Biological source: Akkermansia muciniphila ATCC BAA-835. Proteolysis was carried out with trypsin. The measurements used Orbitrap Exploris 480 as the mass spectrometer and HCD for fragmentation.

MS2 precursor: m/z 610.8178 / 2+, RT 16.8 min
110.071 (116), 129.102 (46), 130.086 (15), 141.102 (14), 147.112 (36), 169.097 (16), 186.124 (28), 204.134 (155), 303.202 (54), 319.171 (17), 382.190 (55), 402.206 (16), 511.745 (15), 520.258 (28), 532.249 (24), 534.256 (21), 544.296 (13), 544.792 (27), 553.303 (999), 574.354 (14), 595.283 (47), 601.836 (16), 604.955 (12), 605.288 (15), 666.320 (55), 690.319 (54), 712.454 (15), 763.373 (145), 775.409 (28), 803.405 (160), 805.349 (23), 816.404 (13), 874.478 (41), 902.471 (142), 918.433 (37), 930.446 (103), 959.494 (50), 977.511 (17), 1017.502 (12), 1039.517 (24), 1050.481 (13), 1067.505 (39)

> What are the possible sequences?
DPRYDSALVGK (0.99)

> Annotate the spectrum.
553.303 [y10++], 204.134 [y2], 303.202 [y3], 690.319 [internal PRYDSA], 129.102 [y1-H2O], 918.433 [b8], 147.112 [y1], 186.124 [y2-H2O], 544.792 [y10-NH3++], 532.249 [b4], 805.349 [b7], 130.086 [y1-NH3], 574.354 [y6], 544.296 [y10-H2O++], 1017.502 [b9]
Apparently also in the isolation window: TQIRDVCNHPAFEGSR (3+, m/z 610.63): 319.171 [y3], 595.283 [y5], 666.320 [y6], 763.373 [y7], 816.404 [b7], 930.446 [b8], 1067.505 [b9]